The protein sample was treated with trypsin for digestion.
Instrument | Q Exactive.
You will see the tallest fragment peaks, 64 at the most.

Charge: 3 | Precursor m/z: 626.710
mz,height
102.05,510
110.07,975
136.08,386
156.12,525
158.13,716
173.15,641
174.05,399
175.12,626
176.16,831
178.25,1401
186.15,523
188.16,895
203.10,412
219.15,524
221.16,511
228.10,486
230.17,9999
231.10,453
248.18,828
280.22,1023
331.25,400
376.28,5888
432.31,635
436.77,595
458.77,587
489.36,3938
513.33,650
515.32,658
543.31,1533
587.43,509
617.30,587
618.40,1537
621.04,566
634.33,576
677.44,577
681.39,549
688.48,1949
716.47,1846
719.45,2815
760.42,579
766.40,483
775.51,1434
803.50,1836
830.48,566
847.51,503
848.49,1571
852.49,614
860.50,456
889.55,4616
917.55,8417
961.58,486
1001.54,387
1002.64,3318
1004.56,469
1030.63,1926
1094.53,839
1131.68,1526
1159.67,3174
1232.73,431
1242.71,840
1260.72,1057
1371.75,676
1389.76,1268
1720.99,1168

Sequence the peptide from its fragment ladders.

The neutral mass calculated from the precursor m/z 626.710 and charge 3+ is 1877.108 Da.

For the y series, read from the C-terminus and start from water plus a proton (19.018):
y1 376.28: +357.26 = K(+229.16)
y2 489.36: +113.08 = L/I
y3 618.40: +129.04 = E
y4 719.45: +101.05 = T
y5 848.49: +129.04 = E
y6 961.58: +113.09 = L/I
From the last y ion to the intact peptide (MH+): 916.54 = a gap, not read here

Reading the b ions from the N-terminus, with a proton (1.007) as the start:
b1 587.43: +586.42 = K(+229.16) with the terminal +229.16
b2 716.47: +129.04 = E
b3 803.50: +87.03 = S
b4 917.55: +114.05 = N
b5 1030.63: +113.08 = L/I
b6 1159.67: +129.04 = E
b7 1260.72: +101.05 = T
b8 1389.76: +129.04 = E
Remaining mass between the last b ion and MH+ - H2O: 470.34 = a gap that could be K(+229.16) + L/I

Peptide matched to the spectrum: [TMT6plex]-K[TMT6plex]ESNLETELK[TMT6plex], computed mass 1877.108 Da. Note that the steps do not separate L from I.

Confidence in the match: confident
Peak assignments:
Imm-E: 102.05
int. ET-CO: 203.10
cleaved tag: 230.17
int. ET: 231.10
y1+: 376.28
y2+: 489.36
b1+: 587.43
y3+: 618.40
parent-NH3+++: 621.04
a2+: 688.48
b2+: 716.47
y4+: 719.45
a3+: 775.51
b3+: 803.50
y5-H2O+: 830.48
y5+: 848.49
a4+: 889.55
b4+: 917.55
y6+: 961.58
a5+: 1002.64
b5+: 1030.63
a6+: 1131.68
b6+: 1159.67
a7+: 1232.73
b7-H2O+: 1242.71
b7+: 1260.72
b8-H2O+: 1371.75
b8+: 1389.76